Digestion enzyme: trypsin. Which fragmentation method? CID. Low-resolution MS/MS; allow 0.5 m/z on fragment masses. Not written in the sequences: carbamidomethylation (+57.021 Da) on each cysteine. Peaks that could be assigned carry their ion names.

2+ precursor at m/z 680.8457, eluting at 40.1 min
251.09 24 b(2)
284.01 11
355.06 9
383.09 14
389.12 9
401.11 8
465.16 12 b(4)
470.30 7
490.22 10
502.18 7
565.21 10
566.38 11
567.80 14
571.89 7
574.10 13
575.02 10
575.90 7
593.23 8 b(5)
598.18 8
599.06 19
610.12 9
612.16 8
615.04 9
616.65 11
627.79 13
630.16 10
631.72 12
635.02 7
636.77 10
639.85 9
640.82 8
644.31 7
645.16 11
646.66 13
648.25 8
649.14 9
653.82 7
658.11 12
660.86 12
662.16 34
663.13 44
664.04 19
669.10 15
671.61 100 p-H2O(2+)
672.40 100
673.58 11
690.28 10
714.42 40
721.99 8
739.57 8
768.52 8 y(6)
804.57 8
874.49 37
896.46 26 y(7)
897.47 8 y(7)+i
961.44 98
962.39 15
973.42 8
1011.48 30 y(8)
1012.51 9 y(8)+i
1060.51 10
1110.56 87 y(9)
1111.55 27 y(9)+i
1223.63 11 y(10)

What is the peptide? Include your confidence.
HLVDQYLESTR
Certainty: 0.99